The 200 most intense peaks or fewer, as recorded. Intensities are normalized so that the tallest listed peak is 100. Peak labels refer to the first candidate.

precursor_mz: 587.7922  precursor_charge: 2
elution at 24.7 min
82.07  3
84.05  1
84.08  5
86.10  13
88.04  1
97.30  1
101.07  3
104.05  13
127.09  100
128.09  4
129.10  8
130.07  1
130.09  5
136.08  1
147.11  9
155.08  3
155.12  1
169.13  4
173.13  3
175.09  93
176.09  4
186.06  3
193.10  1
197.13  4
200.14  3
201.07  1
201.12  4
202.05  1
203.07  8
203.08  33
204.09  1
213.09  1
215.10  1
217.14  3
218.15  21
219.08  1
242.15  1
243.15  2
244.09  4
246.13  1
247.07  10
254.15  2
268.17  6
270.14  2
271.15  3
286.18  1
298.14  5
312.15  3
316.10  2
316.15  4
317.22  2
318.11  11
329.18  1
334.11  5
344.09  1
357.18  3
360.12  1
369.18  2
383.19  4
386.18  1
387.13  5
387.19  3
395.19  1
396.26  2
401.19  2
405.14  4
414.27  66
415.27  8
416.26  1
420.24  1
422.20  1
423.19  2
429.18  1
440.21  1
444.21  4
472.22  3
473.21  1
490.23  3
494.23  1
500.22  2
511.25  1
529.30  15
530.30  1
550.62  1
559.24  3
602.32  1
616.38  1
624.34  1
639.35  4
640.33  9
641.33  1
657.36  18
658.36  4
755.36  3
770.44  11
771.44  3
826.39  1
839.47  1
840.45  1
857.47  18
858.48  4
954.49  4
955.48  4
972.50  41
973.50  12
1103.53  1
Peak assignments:
147.11: y1 +K
218.15: y2 +A
317.22: y3 +V
414.27: y4 +P
529.30: y5 +D
657.36: y6 +Q
329.18: y6++
770.44: y7 +L
857.47: y8 +S
972.50: y9 +D
1103.53: y10 +M
203.08: b2 +AM
318.11: b3 +D
405.14: b4 +S
129.10: y1-H2O
130.09: y1-NH3
200.14: y2-H2O
201.12: y2-NH3
396.26: y4-H2O
639.35: y6-H2O
640.33: y6-NH3
839.47: y8-H2O
840.45: y8-NH3
420.24: y8-H2O++
954.49: y9-H2O
955.48: y9-NH3
387.13: b4-H2O
500.22: b5-H2O
175.09: a2
169.13: PV-CO internal
197.13: PV internal
203.07: DS internal
213.09: DP internal
219.08: MD-CO internal
242.15: LQ internal
244.09: QD internal
247.07: MD internal
268.17: PVA internal
298.14: DSL-H2O internal
312.15: DPV internal
316.10: MDS-H2O internal
316.15: DSL internal
334.11: MDS internal
357.18: LQD internal
383.19: DPVA internal
440.21: QDPV internal
444.21: DSLQ internal
84.05: Q-NH3 immonium
84.08: K-NH3 immonium
86.10: L/I immonium
88.04: D immonium
101.07: Q immonium
104.05: M immonium
176.09: a2 isotope
204.09: b2 isotope
415.27: y4 isotope
530.30: y5 isotope
641.33: y6-NH3 isotope
658.36: y6 isotope
771.44: y7 isotope
858.48: y8 isotope
973.50: y9 isotope
Proposed sequence: AMDSLQDPVAK, 99%
Elemental formula: C49H83N13O18S | Explained intensity: 76% | Protein: Soluble lytic murein transglycosylase SdpA (sdpA, A0A0H3C7P1) | Position in protein: 77-87 | Order taken from the database: none

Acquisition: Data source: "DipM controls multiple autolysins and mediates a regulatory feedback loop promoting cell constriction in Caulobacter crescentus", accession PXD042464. In terms of species, the sample is from Caulobacter vibrioides. Proteins were digested with trypsin. The instrument in this experiment was Q Exactive Plus; ions were fragmented by HCD.